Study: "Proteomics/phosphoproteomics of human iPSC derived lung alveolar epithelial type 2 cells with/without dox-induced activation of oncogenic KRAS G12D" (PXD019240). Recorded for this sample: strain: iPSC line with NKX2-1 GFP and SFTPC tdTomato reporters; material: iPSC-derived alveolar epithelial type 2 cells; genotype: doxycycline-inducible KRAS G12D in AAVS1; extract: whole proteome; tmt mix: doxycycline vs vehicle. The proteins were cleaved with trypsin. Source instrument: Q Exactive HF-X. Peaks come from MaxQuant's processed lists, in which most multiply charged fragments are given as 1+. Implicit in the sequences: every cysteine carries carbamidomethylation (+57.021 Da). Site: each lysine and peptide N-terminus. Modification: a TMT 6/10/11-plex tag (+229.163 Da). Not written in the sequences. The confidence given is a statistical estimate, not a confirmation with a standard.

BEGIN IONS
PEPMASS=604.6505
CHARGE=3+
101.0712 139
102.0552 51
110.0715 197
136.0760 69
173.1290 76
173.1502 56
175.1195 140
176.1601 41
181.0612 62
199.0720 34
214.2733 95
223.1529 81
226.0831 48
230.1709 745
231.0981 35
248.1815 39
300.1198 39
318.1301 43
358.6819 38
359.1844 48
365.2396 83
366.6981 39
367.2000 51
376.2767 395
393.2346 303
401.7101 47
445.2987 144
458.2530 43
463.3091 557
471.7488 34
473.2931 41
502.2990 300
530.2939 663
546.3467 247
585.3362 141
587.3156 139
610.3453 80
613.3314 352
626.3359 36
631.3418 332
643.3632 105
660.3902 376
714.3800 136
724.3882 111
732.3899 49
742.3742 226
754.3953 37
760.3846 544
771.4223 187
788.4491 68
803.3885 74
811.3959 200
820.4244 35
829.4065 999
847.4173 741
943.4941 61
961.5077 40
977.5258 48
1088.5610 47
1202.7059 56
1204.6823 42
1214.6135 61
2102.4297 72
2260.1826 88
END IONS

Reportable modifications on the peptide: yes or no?
Yes, it carries oxidation on M9.

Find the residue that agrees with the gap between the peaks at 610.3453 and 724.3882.
The residue mass of asparagine (N) is 114.0429, which matches the gap of 114.0429.

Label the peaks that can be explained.
376.2767: y1, 463.3091: y2, 610.3453: y3, 724.3882: y4, 393.2346: b1, 530.2939: b2, 631.3418: b3, 760.3846: b4, 847.4173: b5, 1088.5610: b7, 445.2987: y2-H2O, 223.1529: y2-H2O 2+, 546.3467: y3-CH4SO, 660.3902: y4-CH4SO, 788.4491: y5-CH4SO, 613.3314: b3-H2O, 742.3742: b4-H2O, 829.4065: b5-H2O, 471.7488: b6-H2O 2+, 365.2396: a1, 502.2990: a2, 732.3899: a4, 231.0981: int. TE, 300.1198: int. TES-H2O, 318.1301: int. TES, 101.0712: imm. Q, 102.0552: imm. E, 110.0715: imm. H, 136.0760: imm. Y, 230.1709: tag ion

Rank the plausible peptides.
YHTESLQNM[+15.9949]SK
Match confidence: near certain

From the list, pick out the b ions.
b1, b2, b3, b4, b5 and b7.

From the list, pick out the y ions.
y1, y2, y3 and y4.

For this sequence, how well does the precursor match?
theoretical_mz=604.6503; error=+0.4 ppm.